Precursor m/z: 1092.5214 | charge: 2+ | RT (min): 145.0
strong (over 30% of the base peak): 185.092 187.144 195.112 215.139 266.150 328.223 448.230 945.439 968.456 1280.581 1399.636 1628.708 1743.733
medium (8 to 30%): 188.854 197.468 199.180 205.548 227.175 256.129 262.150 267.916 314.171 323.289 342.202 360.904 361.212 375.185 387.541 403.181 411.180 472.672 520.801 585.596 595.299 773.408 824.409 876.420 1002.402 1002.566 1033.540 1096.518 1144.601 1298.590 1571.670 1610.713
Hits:
* TLLLDGGDTW[+15.9949]QGSGTAFWSR (90%)
Monoisotopic mass: 2183.0283 Da | Intensity explained: 54% | Bonds covered: 12 of 19 | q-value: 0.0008 | Protein: Sulfur oxidation protein SoxB (soxB, Q8KDM5) | Organism: Chlorobaculum tepidum
Identified fragments: 262.150 (y2 +SR), 448.230 (y3 +W), 595.299 (y4 +F), 824.409 (y7 +GTA), 968.456 (y9 +GS), 1096.518 (y10 +Q), 1298.590 (y11 +W[+15.9949]), 1399.636 (y12 +T), 1628.708 (y15 +GGD), 1743.733 (y16 +D), 215.139 (b2 +TL), 328.223 (b3 +L), 1280.581 (y11-18), 187.144 (a2), 199.180 (int LL-28), 227.175 (int LL), 342.202 (int LLD)

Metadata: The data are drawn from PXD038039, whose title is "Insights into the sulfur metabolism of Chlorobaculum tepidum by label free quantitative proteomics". The material is from Chlorobaculum tepidum TLS. The digesting enzyme was trypsin. The fragmentation method was HCD.